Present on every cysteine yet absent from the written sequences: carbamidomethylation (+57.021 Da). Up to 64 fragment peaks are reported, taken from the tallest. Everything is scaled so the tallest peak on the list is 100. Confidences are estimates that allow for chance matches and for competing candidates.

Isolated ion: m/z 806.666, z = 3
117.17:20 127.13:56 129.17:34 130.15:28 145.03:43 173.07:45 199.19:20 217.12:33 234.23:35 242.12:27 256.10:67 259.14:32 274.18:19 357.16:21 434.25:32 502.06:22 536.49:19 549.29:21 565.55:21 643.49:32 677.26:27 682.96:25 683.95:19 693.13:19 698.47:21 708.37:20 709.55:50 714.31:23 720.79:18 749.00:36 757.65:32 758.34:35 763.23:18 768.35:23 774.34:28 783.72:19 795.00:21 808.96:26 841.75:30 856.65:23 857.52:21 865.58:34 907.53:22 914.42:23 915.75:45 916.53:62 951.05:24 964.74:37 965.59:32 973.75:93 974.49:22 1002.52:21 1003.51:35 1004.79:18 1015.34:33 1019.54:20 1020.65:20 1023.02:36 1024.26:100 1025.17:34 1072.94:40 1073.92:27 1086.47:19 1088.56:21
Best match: GSETDTDSEIHESAS(+79.97)DKDSLSK, 75%; alternatively GSETDTDSEIHES(+79.97)ASDKDSLSK, 20%
These differ only in where the modification sits.
Neutral mass: 2416.976 Da
Peak labels (top candidate): 234.23 [y2]; 434.25 [y4]; 549.29 [y5]; 677.26 [y6]; 749.00 [y13^2+]; 914.42 [y16^2+]; 964.74 [y17^2+]; 1072.94 [y19^2+]; 145.03 [b2]; 274.18 [b3]; 758.34 [b21^3+]; 129.17 [y1-H2O]; 1019.54 [y10-H3PO4]; 865.58 [y16-H3PO4^2+]; 1088.56 [y20-H3PO4^2+]; 256.10 [b3-H2O]; 357.16 [b4-H2O]; 117.17 [a2]

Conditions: Sample species: Homo sapiens. The sample: material: fresh frozen brain tissue; clinical group: normal brain. Mass spectrometer used: Orbitrap Fusion Lumos. Fragment m/z values are accurate only to about 0.5.